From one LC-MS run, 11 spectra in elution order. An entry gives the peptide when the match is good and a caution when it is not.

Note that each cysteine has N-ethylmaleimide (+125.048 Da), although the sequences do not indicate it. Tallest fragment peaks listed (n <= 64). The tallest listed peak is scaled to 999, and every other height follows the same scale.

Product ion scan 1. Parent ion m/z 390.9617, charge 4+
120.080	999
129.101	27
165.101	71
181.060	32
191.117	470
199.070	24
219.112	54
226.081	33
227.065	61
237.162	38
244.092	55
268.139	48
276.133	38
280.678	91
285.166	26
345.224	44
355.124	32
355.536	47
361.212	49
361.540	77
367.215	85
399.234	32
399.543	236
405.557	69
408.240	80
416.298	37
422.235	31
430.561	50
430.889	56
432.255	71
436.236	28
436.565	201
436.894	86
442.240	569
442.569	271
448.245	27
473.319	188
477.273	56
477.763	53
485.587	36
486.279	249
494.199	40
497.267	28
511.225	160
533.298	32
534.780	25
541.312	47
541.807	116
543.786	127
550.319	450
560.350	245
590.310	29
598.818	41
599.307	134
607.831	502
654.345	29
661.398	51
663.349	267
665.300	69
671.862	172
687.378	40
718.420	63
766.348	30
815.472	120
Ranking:
1. AFQDQRPGTSGLRK, probability 99%
PTMs: none; Error: +0.5 ppm; Matched intensity: 57%; Bond coverage: 10 of 13
Ions assigned: 416.298 = y3, 473.319 = y4, 237.162 = y4^2, 560.350 = y5, 280.678 = y5^2, 661.398 = y6, 718.420 = y7, 815.472 = y8, 408.240 = y8^2, 550.319 = y10^2, 367.215 = y10^3, 607.831 = y11^2, 405.557 = y11^3, 671.862 = y12^2, 448.245 = y12^3, 497.267 = y13^3, 219.112 = b2, 129.101 = y1-18, 399.234 = y8-18^2, 541.312 = y10-18^2, 541.807 = y10-17^2, 663.349 = y12-17^2, 191.117 = a2, 244.092 = QD internal, 276.133 = FQ internal, 285.166 = QR internal, 120.080 = immonium F

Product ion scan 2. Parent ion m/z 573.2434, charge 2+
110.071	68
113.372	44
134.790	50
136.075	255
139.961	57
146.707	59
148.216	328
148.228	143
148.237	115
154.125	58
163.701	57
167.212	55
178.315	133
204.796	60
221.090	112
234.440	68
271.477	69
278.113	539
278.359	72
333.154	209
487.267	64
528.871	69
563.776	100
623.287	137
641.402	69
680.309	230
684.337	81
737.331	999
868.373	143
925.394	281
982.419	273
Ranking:
1. YGGMGGGGYGGGR, probability 99%
PTMs: none; Error: +0.2 ppm; Matched intensity: 59%; Bond coverage: 6 of 12
Ions assigned: 623.287 = y7, 680.309 = y8, 737.331 = y9, 868.373 = y10, 925.394 = y11, 982.419 = y12, 221.090 = b2, 278.113 = b3, 136.075 = immonium Y

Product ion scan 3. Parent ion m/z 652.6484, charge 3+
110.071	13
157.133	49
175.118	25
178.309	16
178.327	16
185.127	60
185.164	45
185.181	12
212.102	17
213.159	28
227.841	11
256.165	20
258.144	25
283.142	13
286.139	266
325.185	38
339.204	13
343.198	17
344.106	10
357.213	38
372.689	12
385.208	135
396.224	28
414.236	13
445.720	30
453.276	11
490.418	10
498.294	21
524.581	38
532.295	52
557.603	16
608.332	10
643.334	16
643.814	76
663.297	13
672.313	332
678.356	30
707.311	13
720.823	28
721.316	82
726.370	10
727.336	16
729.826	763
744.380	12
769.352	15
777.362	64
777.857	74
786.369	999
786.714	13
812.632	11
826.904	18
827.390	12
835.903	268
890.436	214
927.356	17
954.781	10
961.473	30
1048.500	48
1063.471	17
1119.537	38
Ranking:
1. GDIVIDGGNSHFPDSNRR, probability 90%
PTMs: none; Error: -0.6 ppm; Matched intensity: 77%; Bond coverage: 7 of 17
Ions assigned: 175.118 = y1, 532.295 = y4, 744.380 = y6, 372.689 = y6^2, 672.313 = y12^2, 729.826 = y13^2, 786.369 = y14^2, 835.903 = y15^2, 557.603 = y15^3, 286.139 = b3, 385.208 = b4, 498.294 = b5, 726.370 = y6-18, 720.823 = y13-18^2, 721.316 = y13-17^2, 777.362 = y14-18^2, 777.857 = y14-17^2, 826.904 = y15-18^2, 827.390 = y15-17^2, 258.144 = a3, 357.213 = a4, 185.164 = IV-28 internal, 213.159 = IV internal, 110.071 = immonium H

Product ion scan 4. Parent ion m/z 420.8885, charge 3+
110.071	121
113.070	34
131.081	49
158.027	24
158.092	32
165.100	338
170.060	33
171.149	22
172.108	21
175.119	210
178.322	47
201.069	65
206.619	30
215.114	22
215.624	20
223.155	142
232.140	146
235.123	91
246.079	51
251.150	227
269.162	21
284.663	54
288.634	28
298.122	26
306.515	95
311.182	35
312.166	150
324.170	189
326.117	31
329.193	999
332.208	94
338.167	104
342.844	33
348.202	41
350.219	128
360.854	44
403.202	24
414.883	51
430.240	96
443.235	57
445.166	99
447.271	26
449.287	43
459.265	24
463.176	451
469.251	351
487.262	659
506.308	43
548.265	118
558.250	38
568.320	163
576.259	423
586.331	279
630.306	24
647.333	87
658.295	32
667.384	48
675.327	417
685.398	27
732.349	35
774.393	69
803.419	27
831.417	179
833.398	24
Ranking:
1. CPHIVVGTPGR, probability 99%
PTMs: only the fixed ones; Error: -0.6 ppm; Matched intensity: 86%; Bond coverage: 9 of 10
Ions assigned: 175.119 = y1, 232.140 = y2, 329.193 = y3, 165.100 = y3^2, 430.240 = y4, 215.624 = y4^2, 487.262 = y5, 586.331 = y6, 685.398 = y7, 326.117 = b2, 463.176 = b3, 576.259 = b4, 288.634 = b4^2, 675.327 = b5, 338.167 = b5^2, 774.393 = b6, 831.417 = b7, 158.092 = y1-17, 215.114 = y2-17, 311.182 = y3-18, 312.166 = y3-17, 206.619 = y4-18^2, 469.251 = y5-18, 568.320 = y6-18, 284.663 = y6-18^2, 667.384 = y7-18, 459.265 = y9-18^2, 445.166 = b3-18, 558.250 = b4-18, 201.069 = a1, 298.122 = a2, 548.265 = a4, 647.333 = a5, 803.419 = a7, 414.883 = parent-18^3, 223.155 = HI-28 internal, 251.150 = HI internal, 348.202 = PHI internal, 350.219 = HIV internal, 447.271 = PHIV internal, 449.287 = HIVV internal, 110.071 = immonium H

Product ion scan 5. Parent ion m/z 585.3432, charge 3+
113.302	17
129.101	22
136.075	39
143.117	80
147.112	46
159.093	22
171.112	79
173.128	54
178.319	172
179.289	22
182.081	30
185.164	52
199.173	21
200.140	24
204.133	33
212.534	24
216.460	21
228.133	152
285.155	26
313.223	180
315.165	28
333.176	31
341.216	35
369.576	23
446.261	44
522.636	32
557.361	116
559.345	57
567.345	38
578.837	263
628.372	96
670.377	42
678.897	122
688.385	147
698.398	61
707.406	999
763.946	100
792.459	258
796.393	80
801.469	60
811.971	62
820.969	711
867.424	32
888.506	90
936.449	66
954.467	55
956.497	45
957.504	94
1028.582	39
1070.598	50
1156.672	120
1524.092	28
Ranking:
1. IGGIGTVPVGRVETGTIK, probability 90%
PTMs: none; Error: -1.1 ppm; Matched intensity: 71%; Bond coverage: 8 of 17
Ions assigned: 147.112 = y1, 1156.672 = y11, 578.837 = y11^2, 628.372 = y12^2, 678.897 = y13^2, 707.406 = y14^2, 763.946 = y15^2, 792.459 = y16^2, 820.969 = y17^2, 171.112 = b2, 228.133 = b3, 341.216 = b4, 129.101 = y1-18, 670.377 = y13-17^2, 698.398 = y14-18^2, 811.971 = y17-18^2, 688.385 = b15-18^2, 143.117 = a2, 200.140 = a3, 313.223 = a4, 285.155 = GGIG internal

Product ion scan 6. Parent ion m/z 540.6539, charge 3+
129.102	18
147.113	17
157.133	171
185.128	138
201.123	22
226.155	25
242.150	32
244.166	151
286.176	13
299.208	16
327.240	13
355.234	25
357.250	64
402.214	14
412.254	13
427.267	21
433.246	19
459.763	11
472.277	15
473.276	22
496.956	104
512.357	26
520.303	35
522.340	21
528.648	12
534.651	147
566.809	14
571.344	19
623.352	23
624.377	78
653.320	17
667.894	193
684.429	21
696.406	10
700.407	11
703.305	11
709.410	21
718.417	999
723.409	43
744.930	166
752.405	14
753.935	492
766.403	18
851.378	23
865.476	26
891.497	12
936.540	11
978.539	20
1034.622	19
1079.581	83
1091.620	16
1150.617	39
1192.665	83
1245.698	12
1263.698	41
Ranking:
1. IATSGRPGPVLVDLPK, probability 99%
PTMs: none; Error: -0.5 ppm; Matched intensity: 77%; Bond coverage: 11 of 15
Ions assigned: 147.113 = y1, 244.166 = y2, 357.250 = y3, 472.277 = y4, 571.344 = y5, 684.429 = y6, 1034.622 = y10, 624.377 = y12^2, 667.894 = y13^2, 718.417 = y14^2, 753.935 = y15^2, 185.128 = b2, 286.176 = b3, 1263.698 = b13, 129.102 = y1-18, 226.155 = y2-18, 709.410 = y14-18^2, 744.930 = y15-18^2, 459.763 = b10-18^2, 1245.698 = b13-18, 623.352 = b13-18^2, 157.133 = a2, 534.651 = parent-18^3

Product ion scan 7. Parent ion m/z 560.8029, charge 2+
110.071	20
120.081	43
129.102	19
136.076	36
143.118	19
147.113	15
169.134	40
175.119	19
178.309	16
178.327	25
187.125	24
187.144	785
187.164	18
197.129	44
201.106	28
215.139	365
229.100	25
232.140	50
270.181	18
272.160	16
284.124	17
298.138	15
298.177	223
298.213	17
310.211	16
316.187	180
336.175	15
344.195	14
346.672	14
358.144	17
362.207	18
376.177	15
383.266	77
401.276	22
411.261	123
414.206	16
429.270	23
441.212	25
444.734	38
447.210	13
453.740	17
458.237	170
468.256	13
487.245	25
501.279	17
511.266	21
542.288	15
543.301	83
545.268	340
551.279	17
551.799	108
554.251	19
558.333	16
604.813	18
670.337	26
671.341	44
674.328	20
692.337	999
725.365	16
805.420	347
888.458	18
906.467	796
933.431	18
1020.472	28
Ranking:
1. TLTIFSPEGR, probability 99%
PTMs: none; Error: -1.0 ppm; Matched intensity: 85%; Bond coverage: 7 of 9
Ions assigned: 175.119 = y1, 232.140 = y2, 458.237 = y4, 545.268 = y5, 692.337 = y6, 346.672 = y6^2, 805.420 = y7, 906.467 = y8, 453.740 = y8^2, 215.139 = b2, 316.187 = b3, 429.270 = b4, 441.212 = y4-17, 674.328 = y6-18, 888.458 = y8-18, 444.734 = y8-18^2, 501.279 = y9-18^2, 197.129 = b2-18, 298.177 = b3-18, 411.261 = b4-18, 558.333 = b5-18, 187.144 = a2, 401.276 = a4, 551.799 = parent-18^2, 284.124 = PEG internal, 344.195 = TIF-18 internal, 362.207 = TIF internal, 120.081 = immonium F

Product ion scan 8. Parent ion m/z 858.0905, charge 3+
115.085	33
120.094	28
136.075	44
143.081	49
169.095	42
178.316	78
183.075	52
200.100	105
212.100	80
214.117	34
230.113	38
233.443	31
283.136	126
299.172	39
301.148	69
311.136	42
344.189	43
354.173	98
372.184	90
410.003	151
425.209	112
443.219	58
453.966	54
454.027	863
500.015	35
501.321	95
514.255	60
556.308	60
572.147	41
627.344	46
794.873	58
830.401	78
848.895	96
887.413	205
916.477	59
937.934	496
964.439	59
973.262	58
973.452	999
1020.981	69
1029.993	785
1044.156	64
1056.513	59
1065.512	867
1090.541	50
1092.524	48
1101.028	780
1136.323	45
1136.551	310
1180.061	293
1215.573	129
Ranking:
1. AAASAAALATNALEEEGDSAAADGLRR, probability 90%
PTMs: none; Error: -1.1 ppm; Matched intensity: 76%; Bond coverage: 13 of 26
Ions assigned: 501.321 = y4, 916.477 = y9, 794.873 = y15^2, 830.401 = y16^2, 887.413 = y17^2, 937.934 = y18^2, 973.452 = y19^2, 1029.993 = y20^2, 1065.512 = y21^2, 1101.028 = y22^2, 1136.551 = y23^2, 1180.061 = y24^2, 1215.573 = y25^2, 143.081 = b2, 214.117 = b3, 301.148 = b4, 372.184 = b5, 443.219 = b6, 514.255 = b7, 627.344 = b8, 964.439 = y19-18^2, 1020.981 = y20-18^2, 1056.513 = y21-18^2, 1092.524 = y22-17^2, 283.136 = b4-18, 354.173 = b5-18, 425.209 = b6-18, 115.085 = a2, 344.189 = a5, 212.100 = AAS-18 internal, 230.113 = AAS internal

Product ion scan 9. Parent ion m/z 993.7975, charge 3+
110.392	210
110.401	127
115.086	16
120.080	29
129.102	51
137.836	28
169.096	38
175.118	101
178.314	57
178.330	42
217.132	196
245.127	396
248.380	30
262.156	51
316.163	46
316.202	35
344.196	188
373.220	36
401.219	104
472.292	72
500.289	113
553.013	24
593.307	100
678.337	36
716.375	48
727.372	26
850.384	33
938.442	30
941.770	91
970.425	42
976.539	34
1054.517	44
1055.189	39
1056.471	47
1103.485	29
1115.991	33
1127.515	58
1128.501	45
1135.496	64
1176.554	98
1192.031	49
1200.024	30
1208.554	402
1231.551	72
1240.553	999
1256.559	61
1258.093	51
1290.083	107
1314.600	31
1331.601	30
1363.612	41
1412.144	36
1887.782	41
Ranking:
1. GVPFVPISGWHGDNM(ox)IEATTNM(ox)PWYK, probability 90%
PTMs: oxidation on M15 and oxidation on M22; Error: -0.8 ppm; Matched intensity: 72%; Bond coverage: 11 of 25
Ions assigned: 593.307 = y4, 1056.471 = y8, 1127.515 = y9, 1256.559 = y10, 970.425 = y16^2, 1135.496 = y19^2, 1192.031 = y20^2, 1240.553 = y21^2, 1290.083 = y22^2, 1363.612 = y23^2, 1412.144 = y24^2, 941.770 = y24^3, 401.219 = b4, 500.289 = b5, 1103.485 = y19-64^2, 1208.554 = y21-64^2, 1231.551 = y21-18^2, 1258.093 = y22-64^2, 129.102 = a2, 373.220 = a4, 472.292 = a5, 217.132 = PF-28 internal, 245.127 = PF internal, 344.196 = VPF internal, 678.337 = PISGWH internal, 120.080 = immonium F

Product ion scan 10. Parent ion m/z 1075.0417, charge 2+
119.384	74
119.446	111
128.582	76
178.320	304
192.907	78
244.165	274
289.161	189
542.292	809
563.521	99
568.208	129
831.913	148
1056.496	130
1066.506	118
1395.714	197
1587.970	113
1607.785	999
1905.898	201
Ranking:
1. FPLEIRPFYTMPDPSNPK, probability 60%
Ions assigned: 244.165 = y2, 542.292 = y5, 831.913 = y14^2, 1395.714 = b11, 1607.785 = b13, 1905.898 = b16

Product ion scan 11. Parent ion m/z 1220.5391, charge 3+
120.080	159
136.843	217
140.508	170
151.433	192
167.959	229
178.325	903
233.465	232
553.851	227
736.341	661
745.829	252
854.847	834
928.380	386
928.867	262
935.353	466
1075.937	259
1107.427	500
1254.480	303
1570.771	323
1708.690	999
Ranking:
1. AVQTFTGHESDINAVSFFPNGDAFATGSDDASCR, probability 60%
Ions assigned: 935.353 = y8, 1107.427 = y10, 1708.690 = y16, 854.847 = y16^2, 928.380 = y17^2, 736.341 = b14^2, 120.080 = immonium F

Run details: Organisms in this study: Yarrowia lipolytica and Rhodotorula toruloides. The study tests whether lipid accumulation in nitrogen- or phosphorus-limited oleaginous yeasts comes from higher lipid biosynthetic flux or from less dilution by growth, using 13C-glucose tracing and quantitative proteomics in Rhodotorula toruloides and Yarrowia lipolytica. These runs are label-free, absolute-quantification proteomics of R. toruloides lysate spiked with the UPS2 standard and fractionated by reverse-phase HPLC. Sample conditions: strain: IFO0880; material: cells; method: label-free data-dependent acquisition, Orbitrap Fusion Lumos. The digestion used trypsin. Fragmentation was carried out by HCD.